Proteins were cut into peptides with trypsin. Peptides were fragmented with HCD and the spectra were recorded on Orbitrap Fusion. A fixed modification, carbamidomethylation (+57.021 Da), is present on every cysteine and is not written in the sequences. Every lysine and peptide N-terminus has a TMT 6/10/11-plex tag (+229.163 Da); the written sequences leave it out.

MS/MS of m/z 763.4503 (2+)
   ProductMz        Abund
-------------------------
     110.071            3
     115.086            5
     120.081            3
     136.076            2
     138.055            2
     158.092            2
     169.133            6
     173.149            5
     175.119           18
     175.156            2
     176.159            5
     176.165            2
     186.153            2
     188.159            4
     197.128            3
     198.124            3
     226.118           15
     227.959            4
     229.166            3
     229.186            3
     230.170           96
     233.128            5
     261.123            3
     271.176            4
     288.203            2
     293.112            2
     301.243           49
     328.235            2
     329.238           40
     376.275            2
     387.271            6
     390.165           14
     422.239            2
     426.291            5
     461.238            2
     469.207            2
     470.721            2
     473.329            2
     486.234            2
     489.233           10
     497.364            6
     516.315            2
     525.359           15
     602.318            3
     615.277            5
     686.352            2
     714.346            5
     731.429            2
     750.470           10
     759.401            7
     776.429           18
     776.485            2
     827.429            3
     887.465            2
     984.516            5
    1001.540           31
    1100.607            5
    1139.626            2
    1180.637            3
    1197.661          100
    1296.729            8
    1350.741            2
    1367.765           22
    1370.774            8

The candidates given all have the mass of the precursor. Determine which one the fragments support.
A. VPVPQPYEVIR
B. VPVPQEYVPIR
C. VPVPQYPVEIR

A, peptide VPVPQPYEVIR. Matched fragment ions of the b and y series: 13 for A, 10 for B and 11 for C.

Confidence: confident, 99%
Interpreted peaks:
175.119,y1 +R
288.203,y2 +I
387.271,y3 +V
516.315,y4 +E
776.429,y6 +PY
1001.540,y8 +PQ
1100.607,y9 +V
1197.661,y10 +P
329.238,b1 +V
426.291,b2 +P
525.359,b3 +V
750.470,b5 +PQ
1139.626,b8 +PYE
158.092,y1-NH3
271.176,y2-NH3
759.401,y6-NH3
887.465,y7-NH3
984.516,y8-NH3
1180.637,y10-NH3
301.243,a1
497.364,a3
169.133,int PV-CO
197.128,int PV
198.124,int PQ-CO
226.118,int PQ
233.128,int PY-CO
261.123,int PY
293.112,int YE
390.165,int PYE
422.239,int PVPQ
486.234,int PQPY
489.233,int PYEV
602.318,int PYEVI
615.277,int PQPYE
714.346,int PQPYEV
136.076,Y immonium
230.170,tag ion